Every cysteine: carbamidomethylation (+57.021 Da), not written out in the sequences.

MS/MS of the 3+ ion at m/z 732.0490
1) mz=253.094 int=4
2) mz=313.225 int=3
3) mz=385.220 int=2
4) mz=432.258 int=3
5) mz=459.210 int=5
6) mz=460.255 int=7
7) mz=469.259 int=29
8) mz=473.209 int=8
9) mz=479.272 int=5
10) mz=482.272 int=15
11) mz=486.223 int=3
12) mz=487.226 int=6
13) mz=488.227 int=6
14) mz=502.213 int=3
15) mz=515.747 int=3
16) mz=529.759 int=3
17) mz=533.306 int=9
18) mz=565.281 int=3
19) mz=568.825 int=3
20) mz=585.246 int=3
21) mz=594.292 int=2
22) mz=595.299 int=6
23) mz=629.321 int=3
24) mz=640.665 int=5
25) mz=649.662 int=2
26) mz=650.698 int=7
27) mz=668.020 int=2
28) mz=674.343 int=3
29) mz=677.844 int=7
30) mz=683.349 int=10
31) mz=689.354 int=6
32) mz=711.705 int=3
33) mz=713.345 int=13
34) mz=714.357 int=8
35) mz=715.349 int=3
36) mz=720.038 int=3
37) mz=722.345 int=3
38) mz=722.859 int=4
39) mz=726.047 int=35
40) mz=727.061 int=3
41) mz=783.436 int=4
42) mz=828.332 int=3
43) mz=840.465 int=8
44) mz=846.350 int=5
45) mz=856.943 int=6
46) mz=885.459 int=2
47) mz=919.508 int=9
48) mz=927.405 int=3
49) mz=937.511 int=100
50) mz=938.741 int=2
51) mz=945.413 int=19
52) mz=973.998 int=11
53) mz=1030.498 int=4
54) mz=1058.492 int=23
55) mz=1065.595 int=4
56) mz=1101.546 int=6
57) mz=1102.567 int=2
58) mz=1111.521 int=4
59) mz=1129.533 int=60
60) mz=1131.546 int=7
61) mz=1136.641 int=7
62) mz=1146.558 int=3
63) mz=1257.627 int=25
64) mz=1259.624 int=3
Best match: EDMERGQVLAKPGSITPHTK
Probability correct: 0.99
Modifications: none; Chemical formula: C93H156N28O31S; Mass error: +1.8 ppm; Share of listed intensity explained: 72%; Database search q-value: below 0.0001; Measured neutral mass: 2193.125 Da; Residues the ladder does not order: E1-Q7, S14-T16, T19-K20
Explained peaks: [(313.225, "int LAK"), (385.220, "y3+"), (460.255, "y9-H2O++"), (469.259, "y9++"), (473.209, "b8++"), (482.272, "y4+"), (533.306, "y10++"), (568.825, "y11++"), (629.321, "b11++"), (677.844, "b12++"), (726.047, "parent-H2O+++"), (783.436, "y7+"), (828.332, "b7-H2O+"), (840.465, "y8+"), (846.350, "b7+"), (856.943, "b16++"), (919.508, "y9-H2O+"), (927.405, "b8-H2O+"), (937.511, "y9+"), (945.413, "b8+"), (973.998, "b18++"), (1030.498, "a9+"), (1058.492, "b9+"), (1111.521, "b10-H2O+"), (1129.533, "b10+"), (1136.641, "y11+"), (1257.627, "b11+")]

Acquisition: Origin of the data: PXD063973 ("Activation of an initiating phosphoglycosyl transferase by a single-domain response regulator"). The sample was taken from Myxococcus xanthus DK 1622. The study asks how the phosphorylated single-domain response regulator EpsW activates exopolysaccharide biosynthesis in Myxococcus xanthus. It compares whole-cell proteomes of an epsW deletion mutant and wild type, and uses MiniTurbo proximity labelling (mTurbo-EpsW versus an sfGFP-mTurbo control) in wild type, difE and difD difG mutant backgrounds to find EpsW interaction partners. Sample conditions: strain: DK1622 background; material: cells. The digestion used trypsin. Fragmentation: HCD; instrument: Orbitrap Exploris 480.